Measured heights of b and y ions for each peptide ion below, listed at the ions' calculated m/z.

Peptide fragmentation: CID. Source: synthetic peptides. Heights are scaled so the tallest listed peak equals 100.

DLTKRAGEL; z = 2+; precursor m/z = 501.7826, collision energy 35
229.12,14% [b2] 229.63,5% [b4(2+)] 318.17,1% [y3] 330.17,7% [b3]
337.20,3% [y6(2+)] 343.20,2% [b6(2+)] 371.71,2% [b7(2+)] 387.73,71% [y7(2+)]
389.20,3% [y4] 436.24,36% [b8(2+)] 444.27,100% [y8(2+)] 458.26,6% [b4]
545.30,47% [y5] 614.36,8% [b5] 673.40,32% [y6] 685.40,4% [b6]
742.42,4% [b7] 774.45,48% [y7] 871.46,3% [b8]

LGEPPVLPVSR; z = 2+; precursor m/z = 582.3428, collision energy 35
300.16,2% [b3] 384.24,3% [y7(2+)] 397.21,2% [b4] 432.77,100% [y8(2+)]
458.27,11% [y4] 497.29,1% [y9(2+)] 571.36,6% [y5] 593.33,3% [b6]
706.41,6% [b7] 767.48,7% [y7] 864.53,9% [y8]

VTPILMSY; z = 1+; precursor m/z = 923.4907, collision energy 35
400.15,1% [y3] 411.26,4% [b4] 513.24,7% [y4] 524.34,23% [b5]
626.32,1% [y5] 655.38,58% [b6] 723.37,100% [y6] 742.42,50% [b7]
824.42,1% [y7]

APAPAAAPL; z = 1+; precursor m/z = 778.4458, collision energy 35
240.13,5% [b3] 337.19,7% [b4] 408.22,10% [b5] 479.26,22% [b6]
539.32,22% [y6] 550.30,100% [b7] 610.36,5% [y7] 647.35,6% [b8]

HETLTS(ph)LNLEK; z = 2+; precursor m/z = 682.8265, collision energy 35
267.11,50% [b2] 276.16,6% [y2] 291.65,1% [b5(2+)] 308.69,1% [y5(2+)]
368.16,9% [b3] 389.24,5% [y3] 442.71,2% [y7(2+)] 481.24,13% [b4]
488.71,3% [b8(2+)] 499.25,3% [y8(2+)] 503.28,11% [y4] 545.25,4% [b9(2+)]
549.78,2% [y9(2+)] 582.29,13% [b5] 609.77,8% [b10(2+)] 614.30,7% [y10(2+)]
616.37,100% [y5] 749.29,10% [b6] 783.36,13% [y6] 862.37,3% [b7]
884.41,12% [y7] 976.41,4% [b8] 997.50,13% [y8] 1089.50,4% [b9]
1098.54,41% [y9] 1218.54,12% [b10] 1227.59,1% [y10]

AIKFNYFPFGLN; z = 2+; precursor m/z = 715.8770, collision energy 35
303.17,3% [y3] 313.22,3% [b3] 442.74,3% [b7(2+)] 450.23,3% [y4]
460.29,4% [b4] 547.29,100% [y5] 564.80,2% [b9(2+)] 574.33,11% [b5]
593.31,12% [b10(2+)] 623.82,5% [y10(2+)] 649.85,21% [b11(2+)] 680.36,3% [y11(2+)]
694.36,76% [y6] 737.40,51% [b6] 857.42,11% [y7] 884.47,94% [b7]
971.46,5% [y8] 981.52,4% [b8] 1118.53,24% [y9] 1128.59,13% [b9]
1185.61,10% [b10] 1246.63,10% [y10] 1298.69,10% [b11]

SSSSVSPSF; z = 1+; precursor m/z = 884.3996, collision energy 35
253.12,3% [y2] 349.14,2% [b4] 350.17,62% [y3] 437.20,100% [y4]
448.20,5% [b5] 535.24,31% [b6] 536.27,6% [y5] 623.30,6% [y6]
632.29,4% [b7] 710.34,15% [y7] 719.32,17% [b8]

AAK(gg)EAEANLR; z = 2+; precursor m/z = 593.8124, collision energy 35
175.12,2% [y1] 288.20,4% [y2] 385.22,28% [b3] 402.25,9% [y3]
473.28,21% [y4] 506.76,1% [b9(2+)] 514.26,17% [b4] 522.78,100% [y8(2+)]
558.29,9% [y9(2+)] 585.30,37% [b5] 602.33,15% [y5] 673.36,37% [y6]
714.34,7% [b6] 785.38,6% [b7] 802.41,48% [y7] 899.42,2% [b8]
1012.51,4% [b9] 1044.54,2% [y8]

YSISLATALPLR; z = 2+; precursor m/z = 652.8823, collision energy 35
251.10,3% [b2] 288.20,2% [y2] 371.23,2% [y7(2+)] 385.26,99% [y3]
427.78,1% [y8(2+)] 451.22,6% [b4] 471.29,1% [y9(2+)] 498.34,84% [y4]
527.83,28% [y10(2+)] 564.30,15% [b5] 569.38,38% [y5] 571.35,7% [y11(2+)]
635.34,100% [b6] 670.42,48% [y6] 736.39,5% [b7] 741.46,78% [y7]
807.42,27% [b8] 854.55,11% [y8] 920.51,35% [b9] 941.58,23% [y9]
1017.56,1% [b10] 1054.66,5% [y10] 1130.65,2% [b11]

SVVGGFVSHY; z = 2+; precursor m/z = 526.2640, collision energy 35
182.08,6% [y1] 187.11,25% [b2] 286.18,16% [b3] 319.14,4% [y2]
343.20,8% [b4] 400.22,3% [b5] 406.17,14% [y3] 433.21,75% [y8(2+)]
435.73,7% [b9(2+)] 482.75,3% [y9(2+)] 505.24,17% [y4] 547.29,7% [b6]
646.36,6% [b7] 652.31,7% [y5] 709.33,24% [y6] 733.39,3% [b8]
766.35,61% [y7] 865.42,100% [y8] 870.45,13% [b9]

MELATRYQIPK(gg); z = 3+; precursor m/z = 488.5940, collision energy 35
179.61,1% [y2(2+)] 261.16,37% [y1] 351.68,3% [b6(2+)] 358.21,100% [y2]
374.17,10% [b3] 445.21,13% [b4] 459.76,2% [y6(2+)] 471.29,11% [y3]
497.24,14% [b8(2+)] 510.29,11% [y7(2+)] 546.26,51% [b5] 553.79,48% [b9(2+)]
599.35,2% [y4] 602.35,98% [y9(2+)] 666.87,18% [y10(2+)] 702.36,1% [b6]
762.41,2% [y5] 993.48,5% [b8] 1106.57,2% [b9]

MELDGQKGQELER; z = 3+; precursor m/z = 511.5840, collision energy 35
261.09,33% [b2] 374.17,8% [b3] 417.25,2% [y3] 430.24,3% [y7(2+)]
489.20,7% [b4] 494.26,5% [y8(2+)] 522.78,15% [y9(2+)] 546.29,4% [y4]
580.29,44% [y10(2+)] 636.83,100% [y11(2+)] 674.35,3% [y5] 701.35,41% [y12(2+)]
731.37,3% [y6]